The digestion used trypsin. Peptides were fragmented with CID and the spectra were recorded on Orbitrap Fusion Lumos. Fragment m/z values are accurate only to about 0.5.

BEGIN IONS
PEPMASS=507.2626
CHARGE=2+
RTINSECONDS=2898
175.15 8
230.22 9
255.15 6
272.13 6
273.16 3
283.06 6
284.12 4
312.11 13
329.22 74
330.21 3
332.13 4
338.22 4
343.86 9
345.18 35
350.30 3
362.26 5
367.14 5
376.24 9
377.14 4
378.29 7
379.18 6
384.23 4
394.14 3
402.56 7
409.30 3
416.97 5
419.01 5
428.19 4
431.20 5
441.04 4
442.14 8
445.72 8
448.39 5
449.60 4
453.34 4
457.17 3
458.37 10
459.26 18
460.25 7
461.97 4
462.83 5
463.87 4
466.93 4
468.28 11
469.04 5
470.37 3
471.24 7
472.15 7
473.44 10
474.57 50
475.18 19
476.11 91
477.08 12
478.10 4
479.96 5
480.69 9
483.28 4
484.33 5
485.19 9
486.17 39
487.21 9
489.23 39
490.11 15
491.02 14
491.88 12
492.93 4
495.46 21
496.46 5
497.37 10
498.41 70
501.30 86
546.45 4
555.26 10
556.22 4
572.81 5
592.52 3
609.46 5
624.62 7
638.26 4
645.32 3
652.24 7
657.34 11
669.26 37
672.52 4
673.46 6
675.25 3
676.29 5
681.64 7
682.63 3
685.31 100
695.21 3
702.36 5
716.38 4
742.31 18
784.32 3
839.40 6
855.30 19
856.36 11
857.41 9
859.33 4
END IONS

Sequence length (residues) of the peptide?
Its length is 7 residues.

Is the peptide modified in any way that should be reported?
Yes, modified as follows: a TMT 6/10/11-plex tag on the N-terminus.

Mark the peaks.
b(4)	685.31
y(3)	329.22
precursor-H2O++	498.41
y(6)	669.26
b(1)	345.18
b(2)	459.26
b(5)	742.31
y(3)-NH3	312.11
a(4)	657.34
y(5)	555.26
y(1)	175.15
b(2)-NH3	442.14
y(6)-NH3	652.24
b(2) isotope	460.25
b(6)	839.40
y(2)-NH3	255.15
y(2)	272.13
a(2)	431.20

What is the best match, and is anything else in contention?
(+229.16)-DNPEGPR (near certain)

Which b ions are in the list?
b1, b2, b4, b5 and b6.

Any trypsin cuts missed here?
There are none.